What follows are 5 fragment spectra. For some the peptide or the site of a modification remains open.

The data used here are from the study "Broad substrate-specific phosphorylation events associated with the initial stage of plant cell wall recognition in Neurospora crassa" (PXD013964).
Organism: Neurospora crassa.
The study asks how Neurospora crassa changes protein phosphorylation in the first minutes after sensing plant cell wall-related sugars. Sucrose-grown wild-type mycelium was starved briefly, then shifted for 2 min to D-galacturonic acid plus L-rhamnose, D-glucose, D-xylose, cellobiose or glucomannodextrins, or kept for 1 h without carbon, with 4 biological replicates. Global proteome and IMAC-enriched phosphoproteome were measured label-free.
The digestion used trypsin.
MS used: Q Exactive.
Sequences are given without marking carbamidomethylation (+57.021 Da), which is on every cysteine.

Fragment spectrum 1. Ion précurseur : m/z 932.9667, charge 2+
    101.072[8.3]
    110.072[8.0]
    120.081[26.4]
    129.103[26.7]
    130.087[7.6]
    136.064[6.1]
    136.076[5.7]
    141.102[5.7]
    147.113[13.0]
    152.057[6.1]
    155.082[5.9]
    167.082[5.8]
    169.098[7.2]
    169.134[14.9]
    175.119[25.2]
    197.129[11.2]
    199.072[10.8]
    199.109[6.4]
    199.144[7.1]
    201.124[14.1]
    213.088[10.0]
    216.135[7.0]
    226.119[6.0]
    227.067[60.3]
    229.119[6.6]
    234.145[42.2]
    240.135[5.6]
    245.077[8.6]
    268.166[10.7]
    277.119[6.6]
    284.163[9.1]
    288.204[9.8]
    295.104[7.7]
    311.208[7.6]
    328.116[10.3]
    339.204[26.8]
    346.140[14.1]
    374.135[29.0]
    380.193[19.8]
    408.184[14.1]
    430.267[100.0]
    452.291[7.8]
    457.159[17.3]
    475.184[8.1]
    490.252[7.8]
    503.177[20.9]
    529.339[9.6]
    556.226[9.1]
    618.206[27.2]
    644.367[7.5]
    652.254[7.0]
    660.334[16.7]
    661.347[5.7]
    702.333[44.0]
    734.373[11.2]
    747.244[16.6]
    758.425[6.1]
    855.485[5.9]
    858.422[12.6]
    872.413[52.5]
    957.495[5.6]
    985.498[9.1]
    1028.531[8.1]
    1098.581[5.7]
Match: VVS(+79.97)AISSIAVGVPDDEVK
Match confidence: 35%
Next best: VVSAIS(+79.97)SIAVGVPDDEVK (35%); VVSAISS(+79.97)IAVGVPDDEVK (30%)
The peaks do not settle the modification site.
Organism: Neurospora crassa; Observed mass: 1863.919 Da
Identified fragments for the leading candidate:
    101.072[8.3] [none]
    110.072[8.0] [none]
    120.081[26.4] [none]
    129.103[26.7] [y1-18]
    130.087[7.6] [y1-17]
    136.064[6.1] [none]
    136.076[5.7] [none]
    141.102[5.7] [none]
    147.113[13.0] [y1]
    152.057[6.1] [none]
    155.082[5.9] [none]
    167.082[5.8] [none]
    169.098[7.2] [none]
    169.134[14.9] [none]
    175.119[25.2] [none]
    197.129[11.2] [none]
    199.072[10.8] [none]
    199.109[6.4] [none]
    199.144[7.1] [b2]
    201.124[14.1] [none]
    213.088[10.0] [none]
    216.135[7.0] [none]
    226.119[6.0] [none]
    227.067[60.3] [none]
    229.119[6.6] [none]
    234.145[42.2] [none]
    240.135[5.6] [none]
    245.077[8.6] [none]
    268.166[10.7] [b3-98]
    277.119[6.6] [none]
    284.163[9.1] [none]
    288.204[9.8] [none]
    295.104[7.7] [none]
    311.208[7.6] [none]
    328.116[10.3] [none]
    339.204[26.8] [b4-98]
    346.140[14.1] [none]
    374.135[29.0] [none]
    380.193[19.8] [none]
    408.184[14.1] [none]
    430.267[100.0] [none]
    452.291[7.8] [b5-98]
    457.159[17.3] [none]
    475.184[8.1] [none]
    490.252[7.8] [y4]
    503.177[20.9] [none]
    529.339[9.6] [none]
    556.226[9.1] [none]
    618.206[27.2] [none]
    644.367[7.5] [none]
    652.254[7.0] [none]
    660.334[16.7] [none]
    661.347[5.7] [none]
    702.333[44.0] [y6]
    734.373[11.2] [none]
    747.244[16.6] [none]
    758.425[6.1] [none]
    855.485[5.9] [none]
    858.422[12.6] [y8]
    872.413[52.5] [none]
    957.495[5.6] [y9]
    985.498[9.1] [none]
    1028.531[8.1] [y10]
    1098.581[5.7] [none]

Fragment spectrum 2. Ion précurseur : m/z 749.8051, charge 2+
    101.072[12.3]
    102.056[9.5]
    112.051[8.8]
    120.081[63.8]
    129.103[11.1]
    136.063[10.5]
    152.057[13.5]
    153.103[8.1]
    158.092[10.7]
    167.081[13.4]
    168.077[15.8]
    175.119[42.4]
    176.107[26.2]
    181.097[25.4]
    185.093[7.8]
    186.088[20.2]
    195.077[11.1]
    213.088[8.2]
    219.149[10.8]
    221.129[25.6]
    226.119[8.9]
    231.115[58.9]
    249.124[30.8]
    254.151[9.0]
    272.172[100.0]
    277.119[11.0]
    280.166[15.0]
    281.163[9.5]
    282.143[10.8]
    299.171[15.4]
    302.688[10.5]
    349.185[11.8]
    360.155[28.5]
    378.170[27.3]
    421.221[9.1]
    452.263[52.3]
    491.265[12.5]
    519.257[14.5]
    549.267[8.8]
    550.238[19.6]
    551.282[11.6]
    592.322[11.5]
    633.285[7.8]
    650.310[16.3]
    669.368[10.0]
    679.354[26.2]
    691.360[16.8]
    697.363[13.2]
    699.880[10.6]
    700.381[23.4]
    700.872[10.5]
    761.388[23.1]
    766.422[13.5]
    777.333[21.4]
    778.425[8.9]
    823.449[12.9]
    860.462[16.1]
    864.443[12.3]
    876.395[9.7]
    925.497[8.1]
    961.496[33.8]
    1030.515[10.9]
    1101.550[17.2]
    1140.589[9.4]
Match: FTEFVS(+79.97)GTPT(+79.97)PR
Match confidence: 55%
Next best: FTEFVSGT(+79.97)PT(+79.97)PR (45%)
The peaks do not settle the modification site.
Organism: Neurospora crassa; Observed mass: 1497.596 Da
Identified fragments for the leading candidate:
    101.072[12.3] [none]
    102.056[9.5] [immonium E]
    112.051[8.8] [none]
    120.081[63.8] [immonium F]
    129.103[11.1] [none]
    136.063[10.5] [none]
    152.057[13.5] [none]
    153.103[8.1] [none]
    158.092[10.7] [y1-17]
    167.081[13.4] [none]
    168.077[15.8] [none]
    175.119[42.4] [y1]
    176.107[26.2] [none]
    181.097[25.4] [none]
    185.093[7.8] [none]
    186.088[20.2] [none]
    195.077[11.1] [none]
    213.088[8.2] [none]
    219.149[10.8] [none]
    221.129[25.6] [a2]
    226.119[8.9] [none]
    231.115[58.9] [b2-18]
    249.124[30.8] [b2]
    254.151[9.0] [none]
    272.172[100.0] [y2]
    277.119[11.0] [int(EF)]
    280.166[15.0] [none]
    281.163[9.5] [none]
    282.143[10.8] [none]
    299.171[15.4] [none]
    302.688[10.5] [none]
    349.185[11.8] [none]
    360.155[28.5] [b3-18]
    378.170[27.3] [b3]
    421.221[9.1] [none]
    452.263[52.3] [y4-98]
    491.265[12.5] [none]
    519.257[14.5] [none]
    549.267[8.8] [none]
    550.238[19.6] [y4]
    551.282[11.6] [none]
    592.322[11.5] [none]
    633.285[7.8] [none]
    650.310[16.3] [none]
    669.368[10.0] [none]
    679.354[26.2] [none]
    691.360[16.8] [none]
    697.363[13.2] [none]
    699.880[10.6] [none]
    700.381[23.4] [none]
    700.872[10.5] [none]
    761.388[23.1] [none]
    766.422[13.5] [none]
    777.333[21.4] [y7-98]
    778.425[8.9] [none]
    823.449[12.9] [none]
    860.462[16.1] [none]
    864.443[12.3] [none]
    876.395[9.7] [y8-98]
    925.497[8.1] [none]
    961.496[33.8] [none]
    1030.515[10.9] [none]
    1101.550[17.2] [none]
    1140.589[9.4] [none]

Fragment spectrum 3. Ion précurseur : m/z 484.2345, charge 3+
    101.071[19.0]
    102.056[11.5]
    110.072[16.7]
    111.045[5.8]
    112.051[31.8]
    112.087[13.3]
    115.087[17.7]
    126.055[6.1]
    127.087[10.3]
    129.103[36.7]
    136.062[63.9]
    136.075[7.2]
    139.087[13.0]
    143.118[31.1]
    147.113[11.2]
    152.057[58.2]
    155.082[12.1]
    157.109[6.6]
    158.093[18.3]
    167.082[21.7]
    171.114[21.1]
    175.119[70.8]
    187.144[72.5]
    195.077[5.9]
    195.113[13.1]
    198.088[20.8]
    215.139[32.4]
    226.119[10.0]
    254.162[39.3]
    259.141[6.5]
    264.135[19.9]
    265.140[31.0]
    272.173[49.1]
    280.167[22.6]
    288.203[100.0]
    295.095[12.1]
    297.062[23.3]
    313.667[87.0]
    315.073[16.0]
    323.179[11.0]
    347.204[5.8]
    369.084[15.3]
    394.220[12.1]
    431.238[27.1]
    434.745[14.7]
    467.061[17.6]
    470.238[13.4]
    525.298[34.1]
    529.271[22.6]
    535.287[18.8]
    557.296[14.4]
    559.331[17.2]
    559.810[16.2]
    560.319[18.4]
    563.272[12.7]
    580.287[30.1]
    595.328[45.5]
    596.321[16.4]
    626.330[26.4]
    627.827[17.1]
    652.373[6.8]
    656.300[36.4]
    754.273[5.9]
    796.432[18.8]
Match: VAS(+79.97)PRPPTAM(+15.99)ATR
Match confidence: 85%
Next best: anything else (15%)
Modified residues: phosphorylation on S3 and oxidation on M10; Elemental formula: C57H100N19O21PS; Organism: Neurospora crassa; Observed mass: 1449.682 Da
Identified fragments:
    101.071[19.0] [none]
    102.056[11.5] [none]
    110.072[16.7] [none]
    111.045[5.8] [none]
    112.051[31.8] [none]
    112.087[13.3] [immonium R-17]
    115.087[17.7] [none]
    126.055[6.1] [none]
    127.087[10.3] [none]
    129.103[36.7] [none]
    136.062[63.9] [none]
    136.075[7.2] [none]
    139.087[13.0] [none]
    143.118[31.1] [a2]
    147.113[11.2] [none]
    152.057[58.2] [none]
    155.082[12.1] [none]
    157.109[6.6] [y1-18]
    158.093[18.3] [y1-17]
    167.082[21.7] [none]
    171.114[21.1] [b2]
    175.119[70.8] [y1]
    187.144[72.5] [none]
    195.077[5.9] [none]
    195.113[13.1] [none]
    198.088[20.8] [none]
    215.139[32.4] [none]
    226.119[10.0] [none]
    254.162[39.3] [none]
    259.141[6.5] [y2-17]
    264.135[19.9] [none]
    265.140[31.0] [none]
    272.173[49.1] [none]
    280.167[22.6] [none]
    288.203[100.0] [none]
    295.095[12.1] [none]
    297.062[23.3] [none]
    313.667[87.0] [none]
    315.073[16.0] [none]
    323.179[11.0] [none]
    347.204[5.8] [y3]
    369.084[15.3] [none]
    394.220[12.1] [none]
    431.238[27.1] [none]
    434.745[14.7] [none]
    467.061[17.6] [none]
    470.238[13.4] [none]
    525.298[34.1] [y10-64(2+)]
    529.271[22.6] [none]
    535.287[18.8] [none]
    557.296[14.4] [y10(2+)]
    559.331[17.2] [none]
    559.810[16.2] [none]
    560.319[18.4] [none]
    563.272[12.7] [none]
    580.287[30.1] [none]
    595.328[45.5] [none]
    596.321[16.4] [none]
    626.330[26.4] [none]
    627.827[17.1] [none]
    652.373[6.8] [none]
    656.300[36.4] [none]
    754.273[5.9] [none]
    796.432[18.8] [y8-64]

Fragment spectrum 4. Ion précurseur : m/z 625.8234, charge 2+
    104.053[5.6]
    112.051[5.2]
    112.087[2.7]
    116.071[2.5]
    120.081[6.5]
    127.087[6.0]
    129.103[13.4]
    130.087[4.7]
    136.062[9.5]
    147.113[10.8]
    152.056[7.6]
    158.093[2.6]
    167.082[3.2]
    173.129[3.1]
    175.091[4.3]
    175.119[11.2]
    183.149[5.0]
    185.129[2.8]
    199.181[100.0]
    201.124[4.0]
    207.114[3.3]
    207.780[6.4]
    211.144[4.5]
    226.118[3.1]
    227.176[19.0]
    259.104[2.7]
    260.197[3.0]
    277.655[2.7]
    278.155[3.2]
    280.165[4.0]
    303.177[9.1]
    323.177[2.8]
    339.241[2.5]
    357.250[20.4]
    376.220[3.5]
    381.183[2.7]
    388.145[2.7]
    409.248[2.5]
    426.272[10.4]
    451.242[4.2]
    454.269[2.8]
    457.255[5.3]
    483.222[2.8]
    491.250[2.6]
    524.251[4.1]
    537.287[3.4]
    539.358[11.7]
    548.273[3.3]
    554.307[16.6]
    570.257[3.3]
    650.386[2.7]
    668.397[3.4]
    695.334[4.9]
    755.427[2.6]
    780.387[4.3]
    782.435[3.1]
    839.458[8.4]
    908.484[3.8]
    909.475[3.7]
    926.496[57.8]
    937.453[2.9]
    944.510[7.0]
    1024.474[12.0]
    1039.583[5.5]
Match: IISGNELS(+79.97)PLK
Match confidence: 99%
Modified residues: phosphorylation on S8; Elemental formula: C52H92N13O20P; Organism: Neurospora crassa; Observed mass: 1249.632 Da
Identified fragments:
    104.053[5.6] [none]
    112.051[5.2] [none]
    112.087[2.7] [none]
    116.071[2.5] [none]
    120.081[6.5] [none]
    127.087[6.0] [none]
    129.103[13.4] [y1-18]
    130.087[4.7] [y1-17]
    136.062[9.5] [none]
    147.113[10.8] [y1]
    152.056[7.6] [none]
    158.093[2.6] [none]
    167.082[3.2] [none]
    173.129[3.1] [int(IS-28)]
    175.091[4.3] [none]
    175.119[11.2] [none]
    183.149[5.0] [int(PL-28)]
    185.129[2.8] [none]
    199.181[100.0] [a2]
    201.124[4.0] [int(IS)]
    207.114[3.3] [none]
    207.780[6.4] [none]
    211.144[4.5] [int(PL)]
    226.118[3.1] [none]
    227.176[19.0] [b2]
    259.104[2.7] [int(SGN)]
    260.197[3.0] [y2]
    277.655[2.7] [none]
    278.155[3.2] [none]
    280.165[4.0] [none]
    303.177[9.1] [none]
    323.177[2.8] [none]
    339.241[2.5] [y3-18]
    357.250[20.4] [y3]
    376.220[3.5] [none]
    381.183[2.7] [none]
    388.145[2.7] [int(SGNE)]
    409.248[2.5] [none]
    426.272[10.4] [y4-98]
    451.242[4.2] [none]
    454.269[2.8] [none]
    457.255[5.3] [none]
    483.222[2.8] [none]
    491.250[2.6] [none]
    524.251[4.1] [y4]
    537.287[3.4] [none]
    539.358[11.7] [y5-98]
    548.273[3.3] [none]
    554.307[16.6] [none]
    570.257[3.3] [none]
    650.386[2.7] [none]
    668.397[3.4] [y6-98]
    695.334[4.9] [none]
    755.427[2.6] [none]
    780.387[4.3] [none]
    782.435[3.1] [y7-98]
    839.458[8.4] [y8-98]
    908.484[3.8] [none]
    909.475[3.7] [none]
    926.496[57.8] [y9-98]
    937.453[2.9] [none]
    944.510[7.0] [none]
    1024.474[12.0] [y9]
    1039.583[5.5] [y10-98]

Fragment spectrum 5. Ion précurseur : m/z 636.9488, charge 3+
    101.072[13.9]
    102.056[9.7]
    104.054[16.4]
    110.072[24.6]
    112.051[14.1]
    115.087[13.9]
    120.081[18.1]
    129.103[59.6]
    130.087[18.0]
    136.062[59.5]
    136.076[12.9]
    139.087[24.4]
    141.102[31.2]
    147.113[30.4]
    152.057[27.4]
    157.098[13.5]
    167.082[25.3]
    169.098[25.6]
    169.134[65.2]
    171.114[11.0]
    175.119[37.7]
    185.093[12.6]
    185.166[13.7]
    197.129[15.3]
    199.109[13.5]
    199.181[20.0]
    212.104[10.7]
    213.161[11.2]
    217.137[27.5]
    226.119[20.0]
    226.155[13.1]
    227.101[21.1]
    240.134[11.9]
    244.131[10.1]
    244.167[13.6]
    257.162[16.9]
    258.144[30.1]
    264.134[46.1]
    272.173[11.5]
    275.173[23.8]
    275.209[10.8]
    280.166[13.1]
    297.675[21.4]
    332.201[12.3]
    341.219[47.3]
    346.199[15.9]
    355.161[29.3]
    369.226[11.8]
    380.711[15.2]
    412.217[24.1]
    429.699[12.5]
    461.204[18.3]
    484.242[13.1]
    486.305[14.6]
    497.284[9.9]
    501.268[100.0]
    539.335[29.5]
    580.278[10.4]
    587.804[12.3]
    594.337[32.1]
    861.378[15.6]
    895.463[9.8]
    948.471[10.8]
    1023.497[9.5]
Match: PATRVS(+79.97)PCVNMDPEQK
Match confidence: 85%
Next best: anything else (15%)
Modified residues: phosphorylation on S6; Elemental formula: C75H126N23O29PS2; Organism: Neurospora crassa; Observed mass: 1907.825 Da
Identified fragments:
    101.072[13.9] [immonium Q]
    102.056[9.7] [immonium E]
    104.054[16.4] [immonium M]
    110.072[24.6] [none]
    112.051[14.1] [none]
    115.087[13.9] [none]
    120.081[18.1] [none]
    129.103[59.6] [y1-18]
    130.087[18.0] [y1-17]
    136.062[59.5] [none]
    136.076[12.9] [none]
    139.087[24.4] [none]
    141.102[31.2] [a2]
    147.113[30.4] [y1]
    152.057[27.4] [none]
    157.098[13.5] [none]
    167.082[25.3] [none]
    169.098[25.6] [b2]
    169.134[65.2] [none]
    171.114[11.0] [none]
    175.119[37.7] [none]
    185.093[12.6] [none]
    185.166[13.7] [none]
    197.129[15.3] [none]
    199.109[13.5] [none]
    199.181[20.0] [none]
    212.104[10.7] [none]
    213.161[11.2] [none]
    217.137[27.5] [none]
    226.119[20.0] [none]
    226.155[13.1] [none]
    227.101[21.1] [none]
    240.134[11.9] [none]
    244.131[10.1] [none]
    244.167[13.6] [none]
    257.162[16.9] [y2-18]
    258.144[30.1] [y2-17]
    264.134[46.1] [none]
    272.173[11.5] [none]
    275.173[23.8] [y2]
    275.209[10.8] [none]
    280.166[13.1] [none]
    297.675[21.4] [b6-98(2+)]
    332.201[12.3] [none]
    341.219[47.3] [none]
    346.199[15.9] [b7-98(2+)]
    355.161[29.3] [int(PEQ)]
    369.226[11.8] [none]
    380.711[15.2] [none]
    412.217[24.1] [none]
    429.699[12.5] [none]
    461.204[18.3] [none]
    484.242[13.1] [y4-17]
    486.305[14.6] [none]
    497.284[9.9] [none]
    501.268[100.0] [y4]
    539.335[29.5] [none]
    580.278[10.4] [none]
    587.804[12.3] [none]
    594.337[32.1] [b6-98]
    861.378[15.6] [y7]
    895.463[9.8] [none]
    948.471[10.8] [none]
    1023.497[9.5] [none]